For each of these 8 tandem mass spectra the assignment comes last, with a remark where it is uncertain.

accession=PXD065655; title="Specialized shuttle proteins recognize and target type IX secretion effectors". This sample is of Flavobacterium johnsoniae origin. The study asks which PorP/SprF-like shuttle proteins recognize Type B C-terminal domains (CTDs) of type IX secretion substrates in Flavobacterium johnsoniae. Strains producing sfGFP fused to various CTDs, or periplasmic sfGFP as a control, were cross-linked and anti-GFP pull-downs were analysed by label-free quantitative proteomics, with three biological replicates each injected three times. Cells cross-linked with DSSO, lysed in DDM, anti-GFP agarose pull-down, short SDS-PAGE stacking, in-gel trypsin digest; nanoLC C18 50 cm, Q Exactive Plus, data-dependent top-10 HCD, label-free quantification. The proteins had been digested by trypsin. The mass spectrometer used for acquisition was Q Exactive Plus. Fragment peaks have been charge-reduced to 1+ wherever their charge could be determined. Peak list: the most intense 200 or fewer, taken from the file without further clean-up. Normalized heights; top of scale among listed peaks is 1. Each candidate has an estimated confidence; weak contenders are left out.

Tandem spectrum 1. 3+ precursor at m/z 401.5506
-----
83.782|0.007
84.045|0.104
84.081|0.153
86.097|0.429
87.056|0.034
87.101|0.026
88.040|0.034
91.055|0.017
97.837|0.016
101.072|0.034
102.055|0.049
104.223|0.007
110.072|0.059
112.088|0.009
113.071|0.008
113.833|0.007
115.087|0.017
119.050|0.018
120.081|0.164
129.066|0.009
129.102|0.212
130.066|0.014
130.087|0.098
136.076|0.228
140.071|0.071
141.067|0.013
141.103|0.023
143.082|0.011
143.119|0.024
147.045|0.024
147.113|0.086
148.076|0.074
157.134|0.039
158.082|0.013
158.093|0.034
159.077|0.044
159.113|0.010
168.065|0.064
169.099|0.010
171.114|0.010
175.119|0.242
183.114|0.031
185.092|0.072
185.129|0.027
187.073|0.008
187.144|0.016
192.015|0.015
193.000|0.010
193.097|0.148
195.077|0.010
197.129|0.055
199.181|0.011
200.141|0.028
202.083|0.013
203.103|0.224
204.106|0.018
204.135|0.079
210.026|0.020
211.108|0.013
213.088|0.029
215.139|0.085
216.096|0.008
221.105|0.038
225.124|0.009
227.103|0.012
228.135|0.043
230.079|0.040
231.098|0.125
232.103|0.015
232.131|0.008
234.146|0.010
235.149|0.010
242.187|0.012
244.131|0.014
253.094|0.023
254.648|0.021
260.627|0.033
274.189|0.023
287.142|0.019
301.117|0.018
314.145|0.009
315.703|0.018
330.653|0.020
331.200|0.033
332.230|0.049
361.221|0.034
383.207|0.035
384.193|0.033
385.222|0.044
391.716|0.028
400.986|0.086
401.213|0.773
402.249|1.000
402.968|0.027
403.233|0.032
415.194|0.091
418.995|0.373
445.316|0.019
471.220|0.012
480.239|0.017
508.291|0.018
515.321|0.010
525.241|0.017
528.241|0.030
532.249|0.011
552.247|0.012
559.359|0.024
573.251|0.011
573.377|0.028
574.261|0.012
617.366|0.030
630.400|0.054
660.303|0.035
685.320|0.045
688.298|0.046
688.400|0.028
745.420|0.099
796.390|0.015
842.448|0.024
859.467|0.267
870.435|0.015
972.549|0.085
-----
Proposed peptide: TEINDANLK(+57.02)K
ID confidence: 75%
Peaks accounted for: 147.11 y1+ | 332.23 y2+ | 445.32 y3+ | 559.36 y4+ | 630.40 y5+ | 315.70 y5++ | 745.42 y6+ | 859.47 y7+ | 972.55 y8+ | 231.10 b2+ | 573.25 b5+ | 129.10 y1-H2O+ | 130.09 y1-NH3+ | 842.45 y7-NH3+ | 213.09 b2-H2O+ | 203.10 a2+ | 301.12 internal NDA | 84.05 imm(E-H2O) | 84.08 imm(K-NH3) | 86.10 imm(L/I) | 87.06 imm(N) | 88.04 imm(D) | 102.06 imm(E) | 87.10 imm(L/I) iso1 | 204.11 a2+ iso1 | 232.10 b2+ iso1

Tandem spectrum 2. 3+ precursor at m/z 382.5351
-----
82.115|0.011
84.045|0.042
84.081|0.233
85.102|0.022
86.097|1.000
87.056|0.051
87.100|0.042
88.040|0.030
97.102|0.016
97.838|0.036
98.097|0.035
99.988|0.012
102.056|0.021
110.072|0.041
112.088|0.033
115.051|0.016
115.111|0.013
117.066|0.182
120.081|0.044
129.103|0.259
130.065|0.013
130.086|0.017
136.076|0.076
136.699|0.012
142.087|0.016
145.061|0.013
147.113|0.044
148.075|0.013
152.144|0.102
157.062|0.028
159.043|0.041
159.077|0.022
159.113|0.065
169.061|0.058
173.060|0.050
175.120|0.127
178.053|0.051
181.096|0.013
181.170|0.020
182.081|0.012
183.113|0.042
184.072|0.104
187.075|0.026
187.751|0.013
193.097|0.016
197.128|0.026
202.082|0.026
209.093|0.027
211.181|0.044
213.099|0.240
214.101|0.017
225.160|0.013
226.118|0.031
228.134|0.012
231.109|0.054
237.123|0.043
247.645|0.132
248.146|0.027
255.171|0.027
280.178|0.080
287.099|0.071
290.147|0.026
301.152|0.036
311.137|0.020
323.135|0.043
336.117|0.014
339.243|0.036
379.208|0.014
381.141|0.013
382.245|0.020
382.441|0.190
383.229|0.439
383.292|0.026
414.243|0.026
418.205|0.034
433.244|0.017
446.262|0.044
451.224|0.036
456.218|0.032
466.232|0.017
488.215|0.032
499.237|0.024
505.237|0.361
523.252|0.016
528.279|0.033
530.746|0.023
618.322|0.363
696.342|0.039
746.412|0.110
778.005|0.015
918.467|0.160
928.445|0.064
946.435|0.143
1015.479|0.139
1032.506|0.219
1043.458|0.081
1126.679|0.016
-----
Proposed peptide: IND(+57.02)KLSQDR
ID confidence: 75%
Peaks accounted for: 175.12 y1+ | 290.15 y2+ | 418.21 y3+ | 505.24 y4+ | 618.32 y5+ | 746.41 y6+ | 918.47 y7+ | 1032.51 y8+ | 228.13 b2+ | 528.28 b4+ | 488.22 y4-NH3+ | 301.15 y5-NH3++ | 451.22 y7-NH3++ | 1015.48 y8-NH3+ | 287.10 internal ND(+57.02) | 84.05 imm(Q-NH3) | 84.08 imm(K-NH3) | 86.10 imm(L/I) | 87.06 imm(N) | 88.04 imm(D) | 112.09 imm(R-NH3) | 87.10 imm(L/I) iso1

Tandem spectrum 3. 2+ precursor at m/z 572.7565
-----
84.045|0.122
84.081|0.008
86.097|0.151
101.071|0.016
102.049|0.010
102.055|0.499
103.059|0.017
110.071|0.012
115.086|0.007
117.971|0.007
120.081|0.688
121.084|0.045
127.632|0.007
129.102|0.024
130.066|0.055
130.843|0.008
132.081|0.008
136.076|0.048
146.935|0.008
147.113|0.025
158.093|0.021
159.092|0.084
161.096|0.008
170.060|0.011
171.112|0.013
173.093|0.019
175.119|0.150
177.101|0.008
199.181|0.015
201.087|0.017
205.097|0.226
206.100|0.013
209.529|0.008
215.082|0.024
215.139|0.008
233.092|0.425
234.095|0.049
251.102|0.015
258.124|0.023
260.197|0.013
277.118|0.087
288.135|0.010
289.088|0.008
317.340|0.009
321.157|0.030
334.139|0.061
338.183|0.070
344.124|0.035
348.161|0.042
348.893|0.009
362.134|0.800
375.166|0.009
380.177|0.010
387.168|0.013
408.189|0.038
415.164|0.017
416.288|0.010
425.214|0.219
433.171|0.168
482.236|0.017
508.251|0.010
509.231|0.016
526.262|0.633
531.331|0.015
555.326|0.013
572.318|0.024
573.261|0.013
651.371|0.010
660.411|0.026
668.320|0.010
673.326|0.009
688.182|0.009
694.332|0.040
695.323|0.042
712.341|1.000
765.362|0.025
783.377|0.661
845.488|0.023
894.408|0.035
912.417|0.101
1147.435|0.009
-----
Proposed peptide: (+27.99)-GFEAWTSYR
ID confidence: 90%
Taxon: Flavobacterium johnsoniae
Peaks accounted for: 175.12 y1+ | 338.18 y2+ | 425.21 y3+ | 526.26 y4+ | 712.34 y5+ | 783.38 y6+ | 912.42 y7+ | 233.09 b2+ | 362.13 b3+ | 433.17 b4+ | 158.09 y1-NH3+ | 321.16 y2-NH3+ | 408.19 y3-NH3+ | 508.25 y4-H2O+ | 509.23 y4-NH3+ | 694.33 y5-H2O+ | 348.16 y5-NH3++ | 765.36 y6-H2O+ | 894.41 y7-H2O+ | 215.08 b2-H2O+ | 344.12 b3-H2O+ | 415.16 b4-H2O+ | 205.10 a2+ | 334.14 a3+ | 173.09 internal EA-CO | 201.09 internal EA | 251.10 internal SY | 258.12 internal AW | 277.12 internal FE | 288.14 internal WT | 375.17 internal WTS | 387.17 internal EAW | 84.05 imm(E-H2O) | 102.06 imm(E) | 120.08 imm(F) | 136.08 imm(Y) | 159.09 imm(W) | 103.06 imm(E) iso1 | 121.08 imm(F) iso1 | 206.10 a2+ iso1 | 234.10 b2+ iso1

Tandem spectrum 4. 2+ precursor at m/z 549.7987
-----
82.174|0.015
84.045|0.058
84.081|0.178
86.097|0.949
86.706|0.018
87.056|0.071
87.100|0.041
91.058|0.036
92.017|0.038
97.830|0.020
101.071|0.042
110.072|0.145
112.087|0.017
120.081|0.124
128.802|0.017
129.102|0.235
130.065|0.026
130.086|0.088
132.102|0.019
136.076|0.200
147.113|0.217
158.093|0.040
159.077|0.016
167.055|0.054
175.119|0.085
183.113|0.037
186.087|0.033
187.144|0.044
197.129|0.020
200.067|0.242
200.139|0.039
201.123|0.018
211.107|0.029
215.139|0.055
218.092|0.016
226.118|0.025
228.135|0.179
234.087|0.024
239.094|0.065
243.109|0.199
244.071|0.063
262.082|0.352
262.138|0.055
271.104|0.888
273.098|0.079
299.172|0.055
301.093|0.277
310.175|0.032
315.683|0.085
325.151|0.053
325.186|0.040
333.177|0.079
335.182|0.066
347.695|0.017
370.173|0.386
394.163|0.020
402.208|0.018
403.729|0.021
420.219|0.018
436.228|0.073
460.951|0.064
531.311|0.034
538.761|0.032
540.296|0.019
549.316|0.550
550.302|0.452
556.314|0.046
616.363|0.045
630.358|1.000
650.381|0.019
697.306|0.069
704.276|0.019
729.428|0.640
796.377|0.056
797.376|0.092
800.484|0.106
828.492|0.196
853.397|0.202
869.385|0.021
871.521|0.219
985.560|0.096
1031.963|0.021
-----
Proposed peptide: (+27.99)-GNAVVPLTGSR
ID confidence: 90%
Taxon: Flavobacterium johnsoniae
Peaks accounted for: 175.12 y1+ | 420.22 y4+ | 630.36 y6+ | 315.68 y6++ | 729.43 y7+ | 828.49 y8+ | 200.07 b2+ | 271.10 b3+ | 370.17 b4+ | 158.09 y1-NH3+ | 402.21 y4-H2O+ | 243.11 a3+ | 159.08 internal TG | 186.09 internal NA | 187.14 internal LT-CO | 197.13 internal VP | 215.14 internal LT | 86.10 imm(L/I) | 87.06 imm(N) | 112.09 imm(R-NH3) | 87.10 imm(L/I) iso1

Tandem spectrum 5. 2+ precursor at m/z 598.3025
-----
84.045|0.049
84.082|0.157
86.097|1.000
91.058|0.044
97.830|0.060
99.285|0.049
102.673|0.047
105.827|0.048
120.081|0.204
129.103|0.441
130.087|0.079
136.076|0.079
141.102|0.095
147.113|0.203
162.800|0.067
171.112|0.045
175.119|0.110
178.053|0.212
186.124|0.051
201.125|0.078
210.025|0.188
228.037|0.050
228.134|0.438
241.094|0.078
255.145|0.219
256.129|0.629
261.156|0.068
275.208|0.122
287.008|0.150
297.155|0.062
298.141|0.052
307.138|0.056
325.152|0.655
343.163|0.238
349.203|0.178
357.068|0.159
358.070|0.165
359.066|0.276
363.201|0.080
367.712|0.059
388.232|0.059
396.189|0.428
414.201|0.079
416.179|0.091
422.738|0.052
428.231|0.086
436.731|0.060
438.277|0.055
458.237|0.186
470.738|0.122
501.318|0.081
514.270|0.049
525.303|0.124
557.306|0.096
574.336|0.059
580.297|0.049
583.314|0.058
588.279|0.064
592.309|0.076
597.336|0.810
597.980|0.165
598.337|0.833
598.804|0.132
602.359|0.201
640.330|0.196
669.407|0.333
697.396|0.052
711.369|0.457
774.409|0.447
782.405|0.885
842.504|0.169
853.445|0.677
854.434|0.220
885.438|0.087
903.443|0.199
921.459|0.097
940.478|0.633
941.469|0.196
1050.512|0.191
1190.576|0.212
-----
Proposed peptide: (+27.99)-NLSAAADSYKK
ID confidence: 90%
Taxon: Flavobacterium johnsoniae
Peaks accounted for: 147.11 y1+ | 275.21 y2+ | 438.28 y3+ | 525.30 y4+ | 640.33 y5+ | 711.37 y6+ | 782.41 y7+ | 853.45 y8+ | 940.48 y9+ | 470.74 y9++ | 256.13 b2+ | 343.16 b3+ | 414.20 b4+ | 129.10 y1-H2O+ | 130.09 y1-NH3+ | 325.15 b3-H2O+ | 396.19 b4-H2O+ | 228.13 a2+ | 201.13 internal LS | 84.08 imm(K-NH3) | 86.10 imm(L/I) | 136.08 imm(Y)

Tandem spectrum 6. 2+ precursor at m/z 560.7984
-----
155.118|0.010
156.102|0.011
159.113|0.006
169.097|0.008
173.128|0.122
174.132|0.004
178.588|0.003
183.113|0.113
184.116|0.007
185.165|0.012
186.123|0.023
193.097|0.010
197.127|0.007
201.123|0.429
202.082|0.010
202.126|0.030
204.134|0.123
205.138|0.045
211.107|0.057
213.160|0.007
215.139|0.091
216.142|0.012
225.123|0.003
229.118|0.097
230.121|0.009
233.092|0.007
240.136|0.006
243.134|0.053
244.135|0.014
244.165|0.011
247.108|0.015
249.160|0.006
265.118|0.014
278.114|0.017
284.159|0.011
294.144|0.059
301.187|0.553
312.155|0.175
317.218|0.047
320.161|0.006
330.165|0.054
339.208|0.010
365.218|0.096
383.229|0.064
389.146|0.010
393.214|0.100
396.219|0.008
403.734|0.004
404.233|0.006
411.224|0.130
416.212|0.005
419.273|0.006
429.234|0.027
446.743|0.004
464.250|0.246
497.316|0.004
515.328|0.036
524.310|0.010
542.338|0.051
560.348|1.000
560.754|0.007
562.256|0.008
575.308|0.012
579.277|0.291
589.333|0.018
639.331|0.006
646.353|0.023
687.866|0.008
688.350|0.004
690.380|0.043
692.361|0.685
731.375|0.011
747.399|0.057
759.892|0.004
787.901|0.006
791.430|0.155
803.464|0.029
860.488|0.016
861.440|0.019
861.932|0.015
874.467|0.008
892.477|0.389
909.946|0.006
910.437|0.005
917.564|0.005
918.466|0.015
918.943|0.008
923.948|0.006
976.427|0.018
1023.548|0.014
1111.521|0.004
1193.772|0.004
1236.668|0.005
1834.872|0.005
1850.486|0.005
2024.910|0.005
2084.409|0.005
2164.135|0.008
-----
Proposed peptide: none found

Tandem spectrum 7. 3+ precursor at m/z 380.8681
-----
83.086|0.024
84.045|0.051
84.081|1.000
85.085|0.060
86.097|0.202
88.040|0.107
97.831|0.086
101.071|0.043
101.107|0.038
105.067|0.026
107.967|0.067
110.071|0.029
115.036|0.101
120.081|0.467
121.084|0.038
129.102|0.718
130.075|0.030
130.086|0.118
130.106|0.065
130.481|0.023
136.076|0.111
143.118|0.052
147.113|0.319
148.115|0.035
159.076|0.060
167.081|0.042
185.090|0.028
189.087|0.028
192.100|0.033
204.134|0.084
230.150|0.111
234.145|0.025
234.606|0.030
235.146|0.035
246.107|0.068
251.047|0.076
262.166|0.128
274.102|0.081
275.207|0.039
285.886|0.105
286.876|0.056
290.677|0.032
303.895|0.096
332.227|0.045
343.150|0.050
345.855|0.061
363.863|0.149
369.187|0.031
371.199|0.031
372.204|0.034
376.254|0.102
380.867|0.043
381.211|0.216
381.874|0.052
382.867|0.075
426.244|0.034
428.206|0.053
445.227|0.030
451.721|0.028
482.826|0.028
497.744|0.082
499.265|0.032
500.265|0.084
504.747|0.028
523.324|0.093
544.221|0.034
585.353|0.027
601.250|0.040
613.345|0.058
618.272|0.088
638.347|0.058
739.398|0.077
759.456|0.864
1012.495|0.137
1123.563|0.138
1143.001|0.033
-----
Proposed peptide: KSE(+57.02)TDFTKK
ID confidence: 75%
Peaks accounted for: 147.11 y1+ | 275.21 y2+ | 376.25 y3+ | 523.32 y4+ | 262.17 y4++ | 638.35 y5+ | 739.40 y6+ | 1012.50 y8+ | 618.27 b5+ | 497.74 b8++ | 129.10 y1-H2O+ | 130.09 y1-NH3+ | 601.25 b5-NH3+ | 101.11 a1+ | 380.87 p+++ | 84.08 imm(K-NH3) | 88.04 imm(D) | 120.08 imm(F) | 85.09 imm(K-NH3) iso1 | 121.08 imm(F) iso1 | 130.11 y1-H2O+ iso1 | 148.12 y1+ iso1

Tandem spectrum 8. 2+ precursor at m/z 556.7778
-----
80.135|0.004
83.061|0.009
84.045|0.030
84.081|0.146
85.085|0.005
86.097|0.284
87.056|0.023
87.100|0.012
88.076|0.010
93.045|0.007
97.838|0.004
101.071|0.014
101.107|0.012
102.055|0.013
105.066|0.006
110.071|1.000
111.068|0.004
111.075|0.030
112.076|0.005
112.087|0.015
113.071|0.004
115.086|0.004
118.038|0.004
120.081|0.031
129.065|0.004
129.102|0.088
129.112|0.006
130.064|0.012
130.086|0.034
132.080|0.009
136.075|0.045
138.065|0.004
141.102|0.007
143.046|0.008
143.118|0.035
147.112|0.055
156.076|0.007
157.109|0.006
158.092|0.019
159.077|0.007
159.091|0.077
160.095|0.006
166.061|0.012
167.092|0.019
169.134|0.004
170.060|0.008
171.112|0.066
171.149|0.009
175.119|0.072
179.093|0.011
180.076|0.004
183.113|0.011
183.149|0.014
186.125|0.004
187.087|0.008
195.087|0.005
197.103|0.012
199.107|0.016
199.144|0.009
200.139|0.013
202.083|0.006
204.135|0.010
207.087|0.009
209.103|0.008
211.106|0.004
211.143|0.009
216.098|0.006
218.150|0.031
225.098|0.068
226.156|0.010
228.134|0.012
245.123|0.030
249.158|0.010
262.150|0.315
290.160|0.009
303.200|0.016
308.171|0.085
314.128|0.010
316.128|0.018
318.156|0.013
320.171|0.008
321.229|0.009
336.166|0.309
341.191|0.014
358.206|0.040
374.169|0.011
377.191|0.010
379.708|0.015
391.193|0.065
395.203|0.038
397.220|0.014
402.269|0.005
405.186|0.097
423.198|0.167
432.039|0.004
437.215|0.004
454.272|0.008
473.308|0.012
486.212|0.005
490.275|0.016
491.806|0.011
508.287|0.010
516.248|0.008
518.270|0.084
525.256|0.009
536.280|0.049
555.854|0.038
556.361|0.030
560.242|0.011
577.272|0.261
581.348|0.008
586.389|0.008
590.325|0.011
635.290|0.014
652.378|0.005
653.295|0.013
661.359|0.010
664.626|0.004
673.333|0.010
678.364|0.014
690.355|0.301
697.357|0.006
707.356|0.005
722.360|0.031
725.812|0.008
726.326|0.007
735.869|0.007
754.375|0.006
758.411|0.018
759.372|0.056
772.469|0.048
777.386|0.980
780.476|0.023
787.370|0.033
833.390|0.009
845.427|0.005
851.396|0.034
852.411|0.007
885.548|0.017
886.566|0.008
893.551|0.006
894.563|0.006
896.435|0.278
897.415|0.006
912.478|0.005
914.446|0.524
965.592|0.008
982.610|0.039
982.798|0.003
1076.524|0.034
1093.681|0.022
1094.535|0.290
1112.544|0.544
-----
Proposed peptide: (+27.99)-GIHSLWESR
ID confidence: 85%
Peaks accounted for: 175.12 y1+ | 262.15 y2+ | 391.19 y3+ | 577.27 y4+ | 690.36 y5+ | 777.39 y6+ | 914.45 y7+ | 199.11 b2+ | 336.17 b3+ | 423.20 b4+ | 536.28 b5+ | 722.36 b6+ | 851.40 b7+ | 157.11 y1-H2O+ | 158.09 y1-NH3+ | 245.12 y2-NH3+ | 374.17 y3-NH3+ | 560.24 y4-NH3+ | 673.33 y5-NH3+ | 759.37 y6-H2O+ | 896.44 y7-H2O+ | 897.42 y7-NH3+ | 318.16 b3-H2O+ | 405.19 b4-H2O+ | 518.27 b5-H2O+ | 833.39 b7-H2O+ | 171.11 a2+ | 308.17 a3+ | 395.20 a4+ | 508.29 a5+ | 1112.54 p+ | 197.10 internal HS-CO | 207.09 internal HS-H2O | 225.10 internal HS | 316.13 internal WE | 84.05 imm(E-H2O) | 86.10 imm(L/I) | 102.06 imm(E) | 110.07 imm(H) | 112.09 imm(R-NH3) | 129.11 imm(R) | 159.09 imm(W) | 87.10 imm(L/I) iso1 | 111.08 imm(H) iso1 | 160.10 imm(W) iso1